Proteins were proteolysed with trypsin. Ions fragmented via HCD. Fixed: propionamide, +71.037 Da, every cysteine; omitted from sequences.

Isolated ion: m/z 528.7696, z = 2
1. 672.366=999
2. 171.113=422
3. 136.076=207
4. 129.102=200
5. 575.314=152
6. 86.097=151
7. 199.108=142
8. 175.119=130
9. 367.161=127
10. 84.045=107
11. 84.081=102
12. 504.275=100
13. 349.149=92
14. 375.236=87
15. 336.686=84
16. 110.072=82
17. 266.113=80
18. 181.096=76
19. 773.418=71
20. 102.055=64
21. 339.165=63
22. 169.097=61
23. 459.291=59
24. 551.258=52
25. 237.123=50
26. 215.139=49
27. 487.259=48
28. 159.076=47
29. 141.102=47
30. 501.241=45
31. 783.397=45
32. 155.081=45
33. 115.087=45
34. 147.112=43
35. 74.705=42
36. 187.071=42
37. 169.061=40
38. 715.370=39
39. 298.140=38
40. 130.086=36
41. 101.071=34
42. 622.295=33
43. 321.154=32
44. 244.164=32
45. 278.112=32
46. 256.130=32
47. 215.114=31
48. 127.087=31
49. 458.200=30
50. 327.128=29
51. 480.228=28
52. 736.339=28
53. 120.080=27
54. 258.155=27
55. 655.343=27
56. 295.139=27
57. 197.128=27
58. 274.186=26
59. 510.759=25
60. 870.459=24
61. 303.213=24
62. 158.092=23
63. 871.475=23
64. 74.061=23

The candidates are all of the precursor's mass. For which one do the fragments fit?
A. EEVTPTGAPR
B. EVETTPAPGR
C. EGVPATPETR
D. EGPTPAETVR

(D)

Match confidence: 99%
Labelled peaks: 74.061: immonium T; 84.045: immonium E-H2O; 102.055: a1+; 127.087: internal GP-CO; 141.102: internal PA-CO; 155.081: internal GP; 158.092: y1-NH3+; 159.076: a2+; 169.061: b2-H2O+; 169.097: internal PA; 171.113: internal PT-CO; 175.119: y1+; 181.096: internal PT-H2O; 187.071: b2+; 199.108: internal PT; 256.130: a3+; 266.113: b3-H2O+; 274.186: y2+; 298.140: internal PAE; 336.686: y6++; 367.161: b4-H2O+; 375.236: y3+; 504.275: y4+; 575.314: y5+; 655.343: y6-NH3+; 672.366: y6+; 773.418: y7+; 870.459: y8+